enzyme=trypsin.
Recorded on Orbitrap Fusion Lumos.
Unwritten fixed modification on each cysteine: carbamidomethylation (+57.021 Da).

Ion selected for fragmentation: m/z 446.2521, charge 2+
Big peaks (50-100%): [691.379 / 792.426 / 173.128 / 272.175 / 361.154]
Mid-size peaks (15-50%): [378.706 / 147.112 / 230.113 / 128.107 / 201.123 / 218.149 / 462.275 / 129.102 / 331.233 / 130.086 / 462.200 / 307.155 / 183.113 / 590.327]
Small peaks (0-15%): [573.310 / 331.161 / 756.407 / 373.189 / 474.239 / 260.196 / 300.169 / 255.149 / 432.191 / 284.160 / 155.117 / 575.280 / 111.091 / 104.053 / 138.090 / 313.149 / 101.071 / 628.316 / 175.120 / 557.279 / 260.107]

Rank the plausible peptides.
VTTQMIAK
Estimated confidence: 99%
Other contenders: none

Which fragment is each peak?
* 691.379 = y6
* 792.426 = y7
* 173.128 = a2
* 361.154 = int TQM
* 147.112 = y1
* 230.113 = int TQ
* 201.123 = b2
* 218.149 = y2
* 462.275 = y4
* 129.102 = y1-H2O
* 331.233 = y3
* 130.086 = y1-NH3
* 462.200 = int TTQM
* 183.113 = b2-H2O
* 590.327 = y5
* 573.310 = y5-NH3
* 331.161 = int TTQ
* 373.189 = int QMI
* 474.239 = int TQMI
* 284.160 = b3-H2O
* 104.053 = imm M
* 313.149 = int TTQ-H2O
* 101.071 = imm Q
* 260.107 = int QM

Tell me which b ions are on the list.
b2.

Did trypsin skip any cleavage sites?
Zero missed sites.

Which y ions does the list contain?
y1, y2, y3, y4, y5, y6 and y7.

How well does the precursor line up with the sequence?
Error in ppm: +0.1 (calculated m/z 446.2520).